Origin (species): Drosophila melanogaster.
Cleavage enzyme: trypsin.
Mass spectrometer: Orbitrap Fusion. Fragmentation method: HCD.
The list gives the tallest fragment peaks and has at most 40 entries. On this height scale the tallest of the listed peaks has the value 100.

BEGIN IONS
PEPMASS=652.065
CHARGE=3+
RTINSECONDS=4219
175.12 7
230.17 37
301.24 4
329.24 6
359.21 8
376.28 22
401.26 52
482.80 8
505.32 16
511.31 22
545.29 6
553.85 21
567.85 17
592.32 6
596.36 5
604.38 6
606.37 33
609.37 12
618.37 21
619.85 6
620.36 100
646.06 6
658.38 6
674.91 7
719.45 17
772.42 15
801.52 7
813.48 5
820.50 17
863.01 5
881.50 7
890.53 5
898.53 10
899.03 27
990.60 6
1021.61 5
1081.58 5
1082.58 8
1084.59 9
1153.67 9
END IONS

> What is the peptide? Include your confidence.
[TMT6plex]-VK[TMT6plex]DYGLTLTEK[TMT6plex] 99%

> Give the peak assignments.
230.17 → whole tag
301.24 → a1
329.24 → b1
376.28 → y1
401.26 → b3^2+
482.80 → b4^2+
505.32 → y2
511.31 → b5^2+
567.85 → b6^2+
606.37 → y3
609.37 → b7-H2O^2+
618.37 → b7^2+
646.06 → precursor-H2O^3+
674.91 → b8^2+
719.45 → y4
801.52 → b3
813.48 → y10^2+
820.50 → y5
990.60 → y7
1021.61 → b5
1153.67 → y8